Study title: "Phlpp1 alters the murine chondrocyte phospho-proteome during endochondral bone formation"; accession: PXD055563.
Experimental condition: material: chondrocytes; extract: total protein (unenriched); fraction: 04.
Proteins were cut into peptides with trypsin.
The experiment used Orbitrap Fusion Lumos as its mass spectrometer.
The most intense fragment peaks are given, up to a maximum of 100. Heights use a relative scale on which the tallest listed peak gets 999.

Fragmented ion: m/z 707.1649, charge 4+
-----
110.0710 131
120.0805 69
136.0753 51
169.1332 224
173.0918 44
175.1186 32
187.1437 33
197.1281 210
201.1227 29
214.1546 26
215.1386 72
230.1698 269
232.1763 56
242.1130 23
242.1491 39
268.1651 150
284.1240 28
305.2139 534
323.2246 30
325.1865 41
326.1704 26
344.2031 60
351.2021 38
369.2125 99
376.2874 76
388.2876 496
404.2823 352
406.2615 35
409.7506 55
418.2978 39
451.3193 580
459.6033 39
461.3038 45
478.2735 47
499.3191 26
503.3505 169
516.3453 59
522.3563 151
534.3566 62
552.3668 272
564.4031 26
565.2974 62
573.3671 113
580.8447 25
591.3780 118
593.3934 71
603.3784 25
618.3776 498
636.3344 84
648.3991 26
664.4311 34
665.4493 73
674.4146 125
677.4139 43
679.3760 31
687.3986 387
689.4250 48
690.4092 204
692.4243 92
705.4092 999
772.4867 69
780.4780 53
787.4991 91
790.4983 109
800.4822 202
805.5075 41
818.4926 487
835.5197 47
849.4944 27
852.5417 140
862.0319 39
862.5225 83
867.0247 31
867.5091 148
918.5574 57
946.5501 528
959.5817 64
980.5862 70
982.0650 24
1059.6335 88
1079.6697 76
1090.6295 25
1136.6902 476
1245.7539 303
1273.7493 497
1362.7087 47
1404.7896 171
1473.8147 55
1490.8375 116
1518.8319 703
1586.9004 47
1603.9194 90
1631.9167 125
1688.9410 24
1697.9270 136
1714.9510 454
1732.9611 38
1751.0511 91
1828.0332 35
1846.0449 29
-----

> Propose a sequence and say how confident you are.
[TMTpro]-K[TMTpro]N[Deamidated]GGLGHMNITLLSDITK[TMTpro] [99%]

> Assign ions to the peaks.
- b9, 1518.8319
- y1, 451.3193
- intact tag, 305.2139
- b7, 1273.7493
- b6, 1136.6902
- b11-H2O, 1714.9510
- a7, 1245.7539
- y2, 552.3668
- b8, 1404.7896
- y5, 867.5091
- b2, 852.5417
- imm(H), 110.0710
- b10, 1631.9167
- a9, 1490.8375
- a10, 1603.9194
- b5, 1079.6697
- y3, 665.4493
- y6, 980.5862
- y2-H2O, 534.3566
- y4, 780.4780
- b2-NH3, 835.5197
- b11, 1732.9611
- b12-H2O, 1828.0332
- b12, 1846.0449
- y5-H2O, 849.4944

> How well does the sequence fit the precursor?
The calculated m/z is 707.1648, so the error is +0.1 ppm.

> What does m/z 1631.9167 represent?
The ion at m/z 1631.9167 is b10, corresponding to the first 10 residues (KNGGLGHMNI), charge 1+.

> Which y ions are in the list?
y1, y2, y3, y4, y5 and y6.